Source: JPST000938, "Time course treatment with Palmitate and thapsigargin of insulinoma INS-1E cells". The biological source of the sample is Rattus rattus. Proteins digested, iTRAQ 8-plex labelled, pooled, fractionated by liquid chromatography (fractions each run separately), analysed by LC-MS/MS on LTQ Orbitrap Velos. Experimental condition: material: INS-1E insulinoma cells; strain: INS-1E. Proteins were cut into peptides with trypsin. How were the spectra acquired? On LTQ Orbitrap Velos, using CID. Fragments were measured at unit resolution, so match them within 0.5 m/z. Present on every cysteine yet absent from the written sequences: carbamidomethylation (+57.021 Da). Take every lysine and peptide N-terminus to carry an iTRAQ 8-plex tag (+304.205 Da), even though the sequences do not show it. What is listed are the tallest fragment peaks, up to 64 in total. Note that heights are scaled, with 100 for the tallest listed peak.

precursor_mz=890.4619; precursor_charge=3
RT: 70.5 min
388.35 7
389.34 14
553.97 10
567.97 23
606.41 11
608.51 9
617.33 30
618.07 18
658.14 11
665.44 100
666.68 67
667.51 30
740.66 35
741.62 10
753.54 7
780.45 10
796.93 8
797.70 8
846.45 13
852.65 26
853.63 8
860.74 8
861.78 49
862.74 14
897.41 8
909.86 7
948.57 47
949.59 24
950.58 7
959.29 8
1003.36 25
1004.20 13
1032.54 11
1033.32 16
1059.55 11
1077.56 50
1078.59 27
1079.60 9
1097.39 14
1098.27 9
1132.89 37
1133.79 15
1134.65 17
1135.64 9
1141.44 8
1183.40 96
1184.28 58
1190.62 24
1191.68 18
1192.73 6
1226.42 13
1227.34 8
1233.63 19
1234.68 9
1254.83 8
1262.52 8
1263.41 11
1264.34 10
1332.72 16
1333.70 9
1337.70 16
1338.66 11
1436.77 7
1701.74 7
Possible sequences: unassigned
Neutral mass: 2668.364 Da